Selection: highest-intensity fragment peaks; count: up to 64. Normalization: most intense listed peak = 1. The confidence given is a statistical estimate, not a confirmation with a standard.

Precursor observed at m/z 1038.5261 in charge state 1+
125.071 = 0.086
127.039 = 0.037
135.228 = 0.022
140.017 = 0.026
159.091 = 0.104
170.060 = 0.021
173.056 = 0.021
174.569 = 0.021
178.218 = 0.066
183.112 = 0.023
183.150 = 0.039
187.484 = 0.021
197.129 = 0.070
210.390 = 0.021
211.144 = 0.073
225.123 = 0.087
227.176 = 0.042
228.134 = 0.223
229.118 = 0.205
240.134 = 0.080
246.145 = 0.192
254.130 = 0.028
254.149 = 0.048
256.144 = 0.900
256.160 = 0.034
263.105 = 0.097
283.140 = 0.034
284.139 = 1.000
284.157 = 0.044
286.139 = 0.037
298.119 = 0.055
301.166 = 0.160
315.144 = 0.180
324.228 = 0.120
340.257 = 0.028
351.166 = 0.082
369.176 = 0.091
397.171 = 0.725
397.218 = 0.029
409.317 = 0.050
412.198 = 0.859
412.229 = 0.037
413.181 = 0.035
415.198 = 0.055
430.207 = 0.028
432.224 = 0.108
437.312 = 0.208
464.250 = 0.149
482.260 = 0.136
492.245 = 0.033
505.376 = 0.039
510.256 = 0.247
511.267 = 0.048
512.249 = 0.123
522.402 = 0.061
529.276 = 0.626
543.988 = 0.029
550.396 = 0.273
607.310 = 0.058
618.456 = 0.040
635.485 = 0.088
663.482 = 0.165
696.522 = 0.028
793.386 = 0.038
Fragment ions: y2 +QV (246.15) | y3 +W (432.22) | y4 +P (529.28) | b2 +[Gln->pyro-Glu]-QL (225.12) | b4 +GD (397.17) | b5 +L (510.26) | b6 +P (607.31) | b7 +W (793.39) | y2-18 (228.13) | y4-18 (511.27) | y4-17 (512.25) | b5-18 (492.25) | a2 (197.13) | a3 (254.15) | a4 (369.18) | a5 (482.26) | internal LGD (286.14) | internal PWQ (412.20) | imm W (159.09)
Likeliest peptide: [Gln->pyro-Glu]-QLGDLPWQV
Posterior probability: 0.99
Bonds covered: 5 of 8
From protein: Complement factor I (CFI, P05156)
Position in protein: 347-355
Organism: Homo sapiens
Precursor neutral mass: 1037.519 Da
Order taken from the database: Q1-L2, G3-D4, Q8-V9

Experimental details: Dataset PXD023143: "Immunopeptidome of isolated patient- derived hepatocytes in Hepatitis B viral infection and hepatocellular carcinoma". The sample was obtained from Homo sapiens. Experimental condition: extract: HLA-I bound peptides (immunoprecipitation). Proteolytic digestion was not part of the sample preparation. Instrument used: Orbitrap Fusion Lumos. Fragmentation used: HCD.